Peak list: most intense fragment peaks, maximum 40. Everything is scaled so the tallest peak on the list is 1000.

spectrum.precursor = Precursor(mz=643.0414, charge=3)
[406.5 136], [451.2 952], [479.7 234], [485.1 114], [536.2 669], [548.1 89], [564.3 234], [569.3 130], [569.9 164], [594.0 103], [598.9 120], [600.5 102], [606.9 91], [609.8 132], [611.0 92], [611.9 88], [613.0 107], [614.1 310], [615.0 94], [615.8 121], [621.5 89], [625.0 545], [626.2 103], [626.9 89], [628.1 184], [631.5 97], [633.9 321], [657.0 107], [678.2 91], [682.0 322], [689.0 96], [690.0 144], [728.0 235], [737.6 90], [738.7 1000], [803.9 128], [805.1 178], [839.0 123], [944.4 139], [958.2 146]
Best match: [TMTpro]-EPVTVQIQNYK[TMTpro] 99%
PTMs: a TMTpro tag on the N-terminus and a TMTpro tag on K11
Elemental formula: C75[13C]14H145N17[15N]4O25
Bond coverage: 6 of 10
Measured neutral mass: 1926.102 Da
Order not shown by the fragments: E1-T4, V5-Q6
Matched peaks:
451.2: y1
614.1: y2
728.0: y3
485.1: y5^2
598.9: y7^2
958.2: b6
479.7: b6^2
536.2: b7^2
657.0: b9^2
738.7: b10^2
615.0: y2 iso1

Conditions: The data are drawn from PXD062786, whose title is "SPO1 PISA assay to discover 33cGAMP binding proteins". Taxonomy: Bacillus phage SPO1. The study asks which proteins in Bacillus phage SPO1-infected cell lysate bind the bacterial immune signal 3′3′-cGAMP, as part of discovering the anti-CBASS protein Acb4. Lysates were incubated with buffer, 3′3′-cGAMP or 3′3′-cGG, heated across a temperature gradient, and the soluble proteins were compared by TMT-multiplexed proteome integral solubility alteration (PISA) proteomics. Experimental condition: material: phage-infected cell lysate; extract: soluble protein after heat treatment (PISA); multiplexed conditions: buffer control, 3′3′-cGAMP 200 µM, 3′3′-cGG 200 µM; heat gradient 48–58 °C. enzyme=trypsin. Tandem mass spectra were obtained on Orbitrap Eclipse by means of CID fragmentation. Fragment tolerance: 0.5 m/z.